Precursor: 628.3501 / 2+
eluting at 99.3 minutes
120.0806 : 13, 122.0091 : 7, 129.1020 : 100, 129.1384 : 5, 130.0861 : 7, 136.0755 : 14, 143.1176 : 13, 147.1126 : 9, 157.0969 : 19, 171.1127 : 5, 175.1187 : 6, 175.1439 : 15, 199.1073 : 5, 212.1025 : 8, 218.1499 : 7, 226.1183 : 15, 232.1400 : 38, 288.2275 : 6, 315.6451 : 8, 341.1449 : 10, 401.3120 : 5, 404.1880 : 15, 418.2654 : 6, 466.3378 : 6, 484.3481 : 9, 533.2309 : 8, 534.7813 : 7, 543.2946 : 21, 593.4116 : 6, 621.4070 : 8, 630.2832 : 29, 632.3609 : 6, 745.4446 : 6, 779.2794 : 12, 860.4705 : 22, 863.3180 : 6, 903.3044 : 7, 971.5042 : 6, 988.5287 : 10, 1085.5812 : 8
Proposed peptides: {"GLPQDIVDSLAK": "near certain, 99%"}
Mods: none; Formula: C55H94N14O19; Theoretical neutral mass: 1254.6820 Da; Peptide ends: one end was not made by the enzyme
Ion assignments: [(129.10, "y1-H2O"), (130.09, "y1-NH3"), (143.12, "a2"), (147.11, "y1"), (171.11, "b2"), (218.15, "y2"), (341.14, "internal PQD"), (418.27, "y4"), (534.78, "y10-NH3 2+"), (543.29, "y10 2+"), (632.36, "y6"), (745.44, "y7"), (860.47, "y8"), (971.50, "y9-NH3"), (988.53, "y9"), (1085.58, "y10")]

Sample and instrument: The analysed material came from Marchantia polymorpha. The protease here was trypsin. The mass spectrometer used was Orbitrap Exploris 480, with HCD as the fragmentation method.